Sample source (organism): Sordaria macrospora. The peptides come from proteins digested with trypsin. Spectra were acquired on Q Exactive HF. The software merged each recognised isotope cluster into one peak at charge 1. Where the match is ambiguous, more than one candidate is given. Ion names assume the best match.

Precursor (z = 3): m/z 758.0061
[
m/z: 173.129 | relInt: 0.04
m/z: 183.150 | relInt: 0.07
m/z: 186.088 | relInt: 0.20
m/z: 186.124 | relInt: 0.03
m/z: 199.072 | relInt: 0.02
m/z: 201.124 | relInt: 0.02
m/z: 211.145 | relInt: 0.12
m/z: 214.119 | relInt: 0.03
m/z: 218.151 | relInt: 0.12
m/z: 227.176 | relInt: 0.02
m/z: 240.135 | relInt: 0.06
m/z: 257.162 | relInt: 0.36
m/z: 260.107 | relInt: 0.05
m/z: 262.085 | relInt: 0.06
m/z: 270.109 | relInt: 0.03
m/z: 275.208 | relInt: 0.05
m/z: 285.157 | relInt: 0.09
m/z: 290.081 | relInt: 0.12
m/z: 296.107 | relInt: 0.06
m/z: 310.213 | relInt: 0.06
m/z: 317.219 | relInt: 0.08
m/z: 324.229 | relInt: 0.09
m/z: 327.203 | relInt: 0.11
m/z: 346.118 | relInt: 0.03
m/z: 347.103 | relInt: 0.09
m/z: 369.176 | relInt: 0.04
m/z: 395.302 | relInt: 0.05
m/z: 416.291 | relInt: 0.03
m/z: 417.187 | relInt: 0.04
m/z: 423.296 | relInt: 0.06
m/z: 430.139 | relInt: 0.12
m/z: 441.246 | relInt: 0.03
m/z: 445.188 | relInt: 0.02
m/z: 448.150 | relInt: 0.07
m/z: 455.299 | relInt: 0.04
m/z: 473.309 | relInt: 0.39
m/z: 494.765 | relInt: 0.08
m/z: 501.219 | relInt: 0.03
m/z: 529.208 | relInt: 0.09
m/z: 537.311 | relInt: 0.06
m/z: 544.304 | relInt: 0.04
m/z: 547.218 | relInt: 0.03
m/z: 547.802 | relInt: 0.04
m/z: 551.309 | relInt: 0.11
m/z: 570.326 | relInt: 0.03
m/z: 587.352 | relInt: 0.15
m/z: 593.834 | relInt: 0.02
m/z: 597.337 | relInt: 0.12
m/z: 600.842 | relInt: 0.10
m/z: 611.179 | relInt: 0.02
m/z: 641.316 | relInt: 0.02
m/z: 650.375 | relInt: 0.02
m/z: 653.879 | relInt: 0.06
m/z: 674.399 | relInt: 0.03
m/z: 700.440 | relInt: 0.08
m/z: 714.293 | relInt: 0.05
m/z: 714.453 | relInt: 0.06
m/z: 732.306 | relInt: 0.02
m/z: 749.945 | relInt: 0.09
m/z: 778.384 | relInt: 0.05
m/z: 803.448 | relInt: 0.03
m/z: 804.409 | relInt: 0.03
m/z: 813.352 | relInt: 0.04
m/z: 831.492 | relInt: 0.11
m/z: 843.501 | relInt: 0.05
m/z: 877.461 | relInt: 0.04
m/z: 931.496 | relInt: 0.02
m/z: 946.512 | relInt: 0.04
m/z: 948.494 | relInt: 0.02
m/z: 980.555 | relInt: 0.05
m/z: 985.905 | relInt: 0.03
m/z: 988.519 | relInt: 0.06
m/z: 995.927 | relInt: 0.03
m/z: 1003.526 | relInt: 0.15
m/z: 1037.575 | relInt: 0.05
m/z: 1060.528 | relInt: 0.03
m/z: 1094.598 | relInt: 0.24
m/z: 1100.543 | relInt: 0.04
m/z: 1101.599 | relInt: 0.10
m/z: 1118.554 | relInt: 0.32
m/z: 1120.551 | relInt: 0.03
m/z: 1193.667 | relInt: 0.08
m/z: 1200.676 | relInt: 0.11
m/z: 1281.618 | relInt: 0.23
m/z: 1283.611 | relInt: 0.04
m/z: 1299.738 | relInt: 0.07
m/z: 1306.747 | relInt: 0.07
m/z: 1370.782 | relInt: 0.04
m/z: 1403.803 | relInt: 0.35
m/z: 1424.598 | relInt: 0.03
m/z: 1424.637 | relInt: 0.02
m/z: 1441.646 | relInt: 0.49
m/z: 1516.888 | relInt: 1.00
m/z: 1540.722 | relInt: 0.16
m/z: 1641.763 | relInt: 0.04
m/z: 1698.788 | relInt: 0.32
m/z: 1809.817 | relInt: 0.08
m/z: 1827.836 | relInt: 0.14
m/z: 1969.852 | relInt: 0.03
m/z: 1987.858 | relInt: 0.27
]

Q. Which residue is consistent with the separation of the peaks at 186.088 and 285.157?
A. The separation is 99.069, consistent with valine (V) at residue mass 99.068.

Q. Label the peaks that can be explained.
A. 275.208 (y2) | 473.309 (y4) | 587.352 (y5) | 700.440 (y6) | 946.512 (y8) | 1003.526 (y9) | 1118.554 (y10) | 1281.618 (y11) | 641.316 (y11++) | 1441.646 (y12) | 1540.722 (y13) | 1641.763 (y14) | 1698.788 (y15) | 1827.836 (y16) | 1987.858 (y17) | 186.088 (b3) | 285.157 (b4) | 445.188 (b5) | 732.306 (b8) | 455.299 (y4-H2O) | 570.326 (y5-NH3) | 1100.543 (y10-H2O) | 1424.637 (y12-NH3) | 1809.817 (y16-H2O) | 1969.852 (y17-H2O) | 714.293 (b8-H2O) | 813.352 (b9-H2O) | 257.162 (a4) | 214.119 (internal-GGV) | 327.203 (internal-PTK) | 347.103 (internal-C(+57.02)EG) | 441.246 (internal-NPTK) | 448.150 (internal-C(+57.02)EGT)

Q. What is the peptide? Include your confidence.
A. AGGVC(+57.02)EGTVC(+57.02)YS(+27.99)GDMLNPTKK (prob. 0.90)

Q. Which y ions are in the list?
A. y2, y4, y5, y6, y8, y9, y10, y11, y12, y13, y14, y15, y16 and y17.

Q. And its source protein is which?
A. Pyruvate carboxylase (SMACR_05967, A0A8S8ZUM7), residues 669 to 689.